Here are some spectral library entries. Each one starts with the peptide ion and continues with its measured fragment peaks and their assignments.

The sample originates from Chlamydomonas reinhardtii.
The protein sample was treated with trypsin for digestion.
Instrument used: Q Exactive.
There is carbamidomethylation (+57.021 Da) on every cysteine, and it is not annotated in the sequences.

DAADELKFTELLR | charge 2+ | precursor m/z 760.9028
(316.112, 3) <internal ADE>;
(326.169, 3);
(358.167, 3);
(369.145, 4);
(381.211, 1) <y6-NH3^2>;
(415.143, 2);
(433.947, 2);
(488.256, 2);
(502.174, 8) <b5>;
(510.312, 5) <y8^2>;
(556.723, 2);
(559.787, 4);
(598.259, 2);
(602.768, 4);
(614.349, 3) <y5-NH3>;
(615.265, 6) <b6>;
(637.318, 1);
(667.864, 5) <y11^2>;
(703.393, 4) <y12^2>;
(708.373, 3);
(746.415, 3);
(752.400, 3) <precursor-NH3^2>;
(765.084, 1);
(778.445, 16) <y6>;
(780.427, 2);
(827.466, 2);
(906.539, 17) <y7>;
(940.557, 3);
(963.409, 2);
(1103.497, 3) <b10-NH3>;
(1130.671, 3) <y9-H2O>;
(1149.702, 3);
(1233.618, 3) <b11>;
(1263.694, 1) <y10>;
(1293.696, 2);
(1348.686, 1);
(1520.799, 100) <precursor>
ID confidence: confident, 99%

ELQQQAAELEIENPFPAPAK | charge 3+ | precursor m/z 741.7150
(262.107, 24);
(371.195, 20) <b3>;
(383.155, 31);
(439.201, 23);
(459.272, 12);
(466.188, 25);
(482.227, 15) <b4-NH3>;
(483.284, 29) <y5>;
(484.289, 35);
(491.199, 26);
(499.251, 21) <b4>;
(516.281, 25);
(532.785, 51);
(570.777, 14);
(574.249, 18);
(606.235, 21);
(607.274, 32);
(614.306, 21);
(622.317, 31);
(625.297, 23);
(627.306, 26) <b5>;
(627.321, 20);
(630.363, 71) <y6>;
(638.294, 35);
(642.306, 18);
(651.328, 17);
(667.344, 38);
(680.340, 33) <b6-H2O>;
(698.351, 21) <b6>;
(728.416, 49);
(732.387, 21);
(743.408, 12);
(751.381, 13) <b7-H2O>;
(753.328, 19);
(756.389, 17);
(770.370, 22);
(771.393, 50);
(774.407, 22);
(782.349, 24);
(796.420, 26);
(813.329, 16);
(823.424, 25);
(827.407, 15);
(841.459, 100) <y8>;
(842.387, 30);
(863.396, 11);
(872.428, 11);
(880.418, 26) <b8-H2O>;
(898.423, 17) <b8>;
(952.478, 29) <y9-H2O>;
(970.487, 30) <y9>;
(971.525, 24);
(972.507, 22);
(993.522, 21);
(994.485, 18) <b9-NH3>;
(996.456, 12);
(1011.517, 11) <b9>;
(1040.478, 13);
(1083.575, 22) <y10>;
(1083.606, 29);
(1142.584, 13);
(1178.592, 20);
(1196.631, 23);
(1213.831, 11)
ID confidence: confident, 99%

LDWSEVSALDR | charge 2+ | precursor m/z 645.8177
(255.177, 22);
(357.226, 23);
(394.354, 2);
(399.210, 19);
(466.742, 29);
(469.194, 12);
(495.254, 4);
(495.779, 15);
(496.204, 8);
(497.179, 18);
(502.231, 8) <b4>;
(544.790, 9);
(551.278, 16);
(552.757, 23);
(561.299, 26) <y5>;
(561.337, 4);
(619.290, 17);
(623.319, 5);
(632.338, 5);
(633.363, 17);
(658.360, 18);
(659.378, 20);
(660.380, 100);
(697.358, 20);
(738.362, 20);
(771.405, 22) <y7-H2O>;
(789.400, 9) <y7>;
(795.399, 5);
(809.389, 23);
(817.374, 14) <b7>;
(823.424, 15);
(825.376, 14);
(853.468, 17);
(862.005, 19);
(876.440, 33) <y8>;
(877.449, 33) <y8 13C>;
(893.416, 12);
(908.467, 6);
(918.470, 14);
(939.592, 18);
(960.577, 16);
(1005.519, 19);
(1010.476, 10);
(1038.463, 14);
(1144.350, 19);
(1178.532, 20)
ID confidence: confident, 99%

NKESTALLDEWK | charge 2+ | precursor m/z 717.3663
(444.223, 15) <y3-H2O>;
(459.211, 16) <b4>;
(470.217, 17);
(615.325, 15);
(625.324, 14);
(630.345, 15);
(631.309, 15) <b6>;
(641.238, 23);
(665.337, 16);
(665.763, 28);
(683.372, 13);
(719.500, 5);
(727.374, 18) <b7-NH3>;
(744.378, 12) <b7>;
(744.400, 10);
(780.340, 12);
(803.427, 20) <y6>;
(840.451, 15) <b8-NH3>;
(875.467, 11);
(959.480, 13);
(972.492, 14) <b9>;
(975.522, 10) <y8>;
(979.459, 14);
(990.548, 7);
(1062.535, 11) <y9>;
(1102.530, 19);
(1173.594, 9) <y10-H2O>;
(1191.595, 28) <y10>;
(1432.734, 100)
ID confidence: confident, 99%